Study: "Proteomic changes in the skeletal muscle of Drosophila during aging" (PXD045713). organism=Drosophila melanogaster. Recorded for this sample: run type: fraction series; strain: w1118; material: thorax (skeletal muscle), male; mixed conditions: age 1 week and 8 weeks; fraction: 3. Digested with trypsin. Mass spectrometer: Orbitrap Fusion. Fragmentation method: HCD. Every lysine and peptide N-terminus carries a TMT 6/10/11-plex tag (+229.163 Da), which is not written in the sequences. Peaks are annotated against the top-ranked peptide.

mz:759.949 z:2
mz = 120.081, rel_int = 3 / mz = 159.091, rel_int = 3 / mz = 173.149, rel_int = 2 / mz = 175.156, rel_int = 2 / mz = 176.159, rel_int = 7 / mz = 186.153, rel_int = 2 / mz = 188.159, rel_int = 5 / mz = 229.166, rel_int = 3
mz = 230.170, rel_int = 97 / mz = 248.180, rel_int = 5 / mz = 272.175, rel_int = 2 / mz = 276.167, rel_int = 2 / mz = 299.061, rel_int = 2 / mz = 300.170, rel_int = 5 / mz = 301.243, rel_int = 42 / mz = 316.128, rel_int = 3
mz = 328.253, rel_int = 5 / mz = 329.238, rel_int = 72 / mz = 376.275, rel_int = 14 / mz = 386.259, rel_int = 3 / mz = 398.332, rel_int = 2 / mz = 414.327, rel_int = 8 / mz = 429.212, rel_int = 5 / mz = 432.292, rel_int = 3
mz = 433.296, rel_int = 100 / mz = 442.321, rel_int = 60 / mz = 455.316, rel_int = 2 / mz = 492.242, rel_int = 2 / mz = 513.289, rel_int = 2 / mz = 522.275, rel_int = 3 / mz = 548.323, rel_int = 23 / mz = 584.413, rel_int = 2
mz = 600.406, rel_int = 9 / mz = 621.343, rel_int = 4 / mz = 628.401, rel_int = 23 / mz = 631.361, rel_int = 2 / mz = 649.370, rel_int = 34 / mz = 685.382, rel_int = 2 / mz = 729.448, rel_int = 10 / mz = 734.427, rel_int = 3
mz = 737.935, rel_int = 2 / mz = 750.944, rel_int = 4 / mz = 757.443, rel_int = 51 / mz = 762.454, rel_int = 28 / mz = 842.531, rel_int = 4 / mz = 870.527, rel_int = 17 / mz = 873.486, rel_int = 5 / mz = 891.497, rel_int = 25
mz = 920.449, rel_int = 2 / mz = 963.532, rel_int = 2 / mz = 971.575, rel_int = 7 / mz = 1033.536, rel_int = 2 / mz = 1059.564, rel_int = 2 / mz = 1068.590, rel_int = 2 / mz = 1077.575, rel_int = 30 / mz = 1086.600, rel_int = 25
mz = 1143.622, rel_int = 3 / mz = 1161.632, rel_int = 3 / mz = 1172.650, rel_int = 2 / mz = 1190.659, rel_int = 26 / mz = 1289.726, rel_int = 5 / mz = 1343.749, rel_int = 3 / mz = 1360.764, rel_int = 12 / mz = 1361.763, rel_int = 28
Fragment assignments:
m/z 376.28: y(1)+ +K
m/z 433.30: y(2)+ +G
m/z 548.32: y(3)+ +D
m/z 649.37: y(4)+ +T
m/z 762.45: y(5)+ +I
m/z 891.50: y(6)+ +E
m/z 1077.58: y(7)+ +W
m/z 1190.66: y(8)+ +L
m/z 329.24: b(1)+ +V
m/z 442.32: b(2)+ +L
m/z 628.40: b(3)+ +W
m/z 757.44: b(4)+ +E
m/z 870.53: b(5)+ +I
m/z 971.58: b(6)+ +T
m/z 1086.60: b(7)+ +D
m/z 1143.62: b(8)+ +G
m/z 631.36: y(4)-H2O+
m/z 873.49: y(6)-H2O+
m/z 1059.56: y(7)-H2O+
m/z 1172.65: y(8)-H2O+
m/z 1068.59: b(7)-H2O+
m/z 301.24: a(1)+
m/z 414.33: a(2)+
m/z 600.41: a(3)+
m/z 729.45: a(4)+
m/z 842.53: a(5)+
m/z 750.94: precursor-H2O++
m/z 272.18: int. LW-CO
m/z 300.17: int. LW
m/z 316.13: int. WE
m/z 429.21: int. LWE
m/z 159.09: imm(W)
m/z 230.17: whole tag
What it could be:
* VLWEITDGK	firm, 99%
PTMs: only the fixed ones; Elemental formula: C65[13C]8H117N13[15N]2O19; Matched intensity: 86%; Cleavages seen: 8 of 8; Source protein: GH14561p (Vps24, Q9VN02); Neutral mass: 1517.883 Da